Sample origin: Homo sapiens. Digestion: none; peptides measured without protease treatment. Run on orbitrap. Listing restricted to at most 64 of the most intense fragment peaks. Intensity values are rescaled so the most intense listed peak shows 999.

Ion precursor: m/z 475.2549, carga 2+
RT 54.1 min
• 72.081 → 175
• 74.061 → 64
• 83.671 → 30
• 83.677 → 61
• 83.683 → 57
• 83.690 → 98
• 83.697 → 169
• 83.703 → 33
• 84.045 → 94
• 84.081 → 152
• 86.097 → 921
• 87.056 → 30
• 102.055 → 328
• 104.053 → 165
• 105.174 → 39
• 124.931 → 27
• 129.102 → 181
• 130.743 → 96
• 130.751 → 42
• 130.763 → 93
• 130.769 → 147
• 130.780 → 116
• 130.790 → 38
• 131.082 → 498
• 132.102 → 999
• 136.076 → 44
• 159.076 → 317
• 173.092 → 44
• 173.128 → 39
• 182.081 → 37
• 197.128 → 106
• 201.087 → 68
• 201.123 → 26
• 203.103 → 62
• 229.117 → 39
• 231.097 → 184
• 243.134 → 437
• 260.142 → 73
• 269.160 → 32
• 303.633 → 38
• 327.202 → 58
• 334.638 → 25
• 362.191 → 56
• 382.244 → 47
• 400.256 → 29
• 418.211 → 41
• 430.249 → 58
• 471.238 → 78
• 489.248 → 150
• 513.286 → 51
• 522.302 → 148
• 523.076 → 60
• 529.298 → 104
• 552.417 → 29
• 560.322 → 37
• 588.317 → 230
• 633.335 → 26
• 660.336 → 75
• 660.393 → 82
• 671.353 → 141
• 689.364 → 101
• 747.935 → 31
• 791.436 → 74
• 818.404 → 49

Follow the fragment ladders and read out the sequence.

With m/z 475.2549 and charge 2+, the precursor has a neutral mass of 948.495 Da.

With water plus a proton (19.018) as the starting point, the y ladder from the C-terminus reads:
y1 132.102: +113.084 = L/I
y3 362.191: +230.089 = a gap that may be E + T, or M + V (this step gives no order)
y? 660.393: +298.202 = an unassigned stretch
y? 791.436: +131.043 = M
End of the y ladder to MH+: 158.07 = a gap that may be A + S, or G + T (this step gives no order)

b series, reading in from the N-terminus, initial value a proton (1.007):
b2 159.076: +158.069 = a gap that may be A + S, or G + T (this step gives no order)
b4 418.211: +259.135 = a gap that may be K + M (this step gives no order)
b5 489.248: +71.037 = A
b6 588.317: +99.069 = V
b7 689.364: +101.047 = T
b8 818.404: +129.040 = E
Remaining mass between the last b ion and MH+ - H2O: 113.09 = L/I

Between the cleavages of b 418.211 and y 660.393, by the precursor mass: 128.09 = K

Sequence with mass gaps: [gap 158.069]MKAVTEL. I and L are not distinguished.

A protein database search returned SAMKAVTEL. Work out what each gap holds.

158.069 Da is SA, whose residues add up to 158.069.
Its calculated mass is 948.495 Da, and the precursor gives 948.495.

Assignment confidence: secure, 99%
Peak assignments:
72.08 → immonium V
74.06 → immonium T
84.05 → immonium E-H2O
84.08 → immonium K-NH3
86.10 → immonium L/I
102.06 → immonium E
104.05 → immonium M
131.08 → a2+
132.10 → y1+
159.08 → b2+
173.13 → int(VT-CO)
201.12 → int(VT)
203.10 → int(TE-CO)
231.10 → int(TE)
243.13 → y2-H2O+
260.14 → int(MK)
362.19 → y3+
400.26 → int(KAVT)
418.21 → b4+
430.25 → int(MKAV)
471.24 → b5-H2O+
489.25 → b5+
560.32 → a6+
588.32 → b6+
660.39 → y6+
671.35 → b7-H2O+
689.36 → b7+
791.44 → y7+
818.40 → b8+